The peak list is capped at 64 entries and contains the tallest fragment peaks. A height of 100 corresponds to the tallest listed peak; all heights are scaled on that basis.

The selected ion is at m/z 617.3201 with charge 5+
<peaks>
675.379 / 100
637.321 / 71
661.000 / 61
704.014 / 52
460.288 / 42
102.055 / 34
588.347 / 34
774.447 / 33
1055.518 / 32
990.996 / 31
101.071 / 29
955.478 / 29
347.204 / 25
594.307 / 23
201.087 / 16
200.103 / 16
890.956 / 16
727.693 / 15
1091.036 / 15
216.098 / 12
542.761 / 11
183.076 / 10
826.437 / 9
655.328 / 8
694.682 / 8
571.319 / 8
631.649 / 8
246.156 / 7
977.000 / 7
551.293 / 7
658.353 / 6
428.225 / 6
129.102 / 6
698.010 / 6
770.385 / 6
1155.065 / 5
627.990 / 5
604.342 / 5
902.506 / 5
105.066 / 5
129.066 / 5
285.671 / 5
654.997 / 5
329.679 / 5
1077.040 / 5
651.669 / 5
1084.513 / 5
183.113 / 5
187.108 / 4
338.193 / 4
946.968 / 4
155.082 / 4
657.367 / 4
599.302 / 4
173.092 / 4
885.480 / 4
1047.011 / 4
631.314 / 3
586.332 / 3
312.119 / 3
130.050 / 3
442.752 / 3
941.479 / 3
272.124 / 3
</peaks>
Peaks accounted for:
| m/z | ion |
|---|---|
| 246.156 | y2 |
| 347.204 | y3 |
| 460.288 | y4 |
| 588.347 | y5 |
| 675.379 | y6 |
| 338.193 | y6²⁺ |
| 774.447 | y7 |
| 902.506 | y8 |
| 428.225 | b7²⁺ |
| 1084.513 | b10 |
| 542.761 | b10²⁺ |
| 599.302 | b11²⁺ |
| 826.437 | b15²⁺ |
| 551.293 | b15³⁺ |
| 890.956 | b16²⁺ |
| 594.307 | b16³⁺ |
| 955.478 | b17²⁺ |
| 637.321 | b17³⁺ |
| 990.996 | b18²⁺ |
| 661.000 | b18³⁺ |
| 1055.518 | b19²⁺ |
| 704.014 | b19³⁺ |
| 1091.036 | b20²⁺ |
| 727.693 | b20³⁺ |
| 1155.065 | b21²⁺ |
| 770.385 | b21³⁺ |
| 571.319 | y5-NH3 |
| 285.671 | y5-H2O²⁺ |
| 657.367 | y6-H2O |
| 658.353 | y6-NH3 |
| 329.679 | y6-NH3²⁺ |
| 885.480 | y8-NH3 |
| 442.752 | y8-H2O²⁺ |
| 946.968 | b17-NH3²⁺ |
| 1047.011 | b19-NH3²⁺ |
| 173.092 | EA-CO internal |
| 183.076 | EA-H2O internal |
| 187.108 | VS internal |
| 200.103 | AQ internal |
| 201.087 | EA internal |
| 216.098 | SQ internal |
| 272.124 | AEA internal |
| 101.071 | imm Q |
| 102.055 | imm E |
Call: KNRAQQEGGDLGRQLEEAEAQVSQLTRA
Confidence: confident
Explained intensity: 89%
Cleavages seen: 15 of 27
Precursor neutral mass: 3081.564 Da

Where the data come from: Origin (species): Macrostomum lignano. The sample: strain: DV1; material: tail tissue; extract: deglycosylated. Peptides were produced with Lys-N as the protease. The spectra come from Q Exactive, and fragmentation was by HCD.